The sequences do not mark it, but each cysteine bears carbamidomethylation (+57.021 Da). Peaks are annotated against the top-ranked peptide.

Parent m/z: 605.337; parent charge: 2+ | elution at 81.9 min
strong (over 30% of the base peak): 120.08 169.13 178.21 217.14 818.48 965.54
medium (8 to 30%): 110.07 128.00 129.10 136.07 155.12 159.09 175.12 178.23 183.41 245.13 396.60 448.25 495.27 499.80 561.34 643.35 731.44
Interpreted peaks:
175.12 y1
448.25 y4
561.34 y5
731.44 y7
818.48 y8
965.54 y9
245.13 b2
217.14 a2
120.08 immonium F
Putative peptide: LMFSGLLVSSR [secure, 99%]
PTMs: none | Molecular formula: C54H92N14O15S | Theoretical neutral mass: 1208.6587 Da | Matched intensity: 50% | Bond coverage: 6 of 10 | Source protein: Condensin complex subunit 3 (NCAPG, Q9BPX3) | Observed mass: 1208.659 Da | Stretches of unproven order: L1-M2, G5-L6, V8-S10

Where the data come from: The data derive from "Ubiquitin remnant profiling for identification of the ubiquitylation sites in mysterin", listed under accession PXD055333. Organism(s): Homo sapiens. The peptides result from digestion with trypsin. The measurements used Orbitrap Fusion Lumos as the mass spectrometer and HCD for fragmentation.